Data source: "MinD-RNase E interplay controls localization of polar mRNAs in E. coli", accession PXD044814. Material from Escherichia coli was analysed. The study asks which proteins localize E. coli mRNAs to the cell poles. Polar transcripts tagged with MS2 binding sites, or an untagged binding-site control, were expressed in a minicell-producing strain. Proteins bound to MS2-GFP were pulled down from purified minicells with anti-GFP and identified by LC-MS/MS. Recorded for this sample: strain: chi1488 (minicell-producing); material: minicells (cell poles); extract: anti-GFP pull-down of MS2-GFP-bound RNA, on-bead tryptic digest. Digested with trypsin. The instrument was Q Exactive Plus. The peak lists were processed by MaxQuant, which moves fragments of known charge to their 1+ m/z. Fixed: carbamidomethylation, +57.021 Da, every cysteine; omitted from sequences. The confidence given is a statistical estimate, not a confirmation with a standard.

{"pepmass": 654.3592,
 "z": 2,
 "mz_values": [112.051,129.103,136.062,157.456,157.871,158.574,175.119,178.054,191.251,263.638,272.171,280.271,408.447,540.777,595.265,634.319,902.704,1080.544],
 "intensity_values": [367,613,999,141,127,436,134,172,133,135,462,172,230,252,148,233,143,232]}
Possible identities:
1) KVAEFFGKEPR | 90%
Molecular formula: C61H94N16O16; Theoretical neutral mass: 1306.7034 Da; Share of listed intensity explained: 21%; Backbone bonds with an ion: 3 of 10; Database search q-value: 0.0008; Neutral mass: 1306.704 Da; Order not shown by the fragments: K1-V2, A3-E9
What each peak is: 175.119 [y1], 272.171 [y2], 540.777 [y9^2], 1080.544 [y9]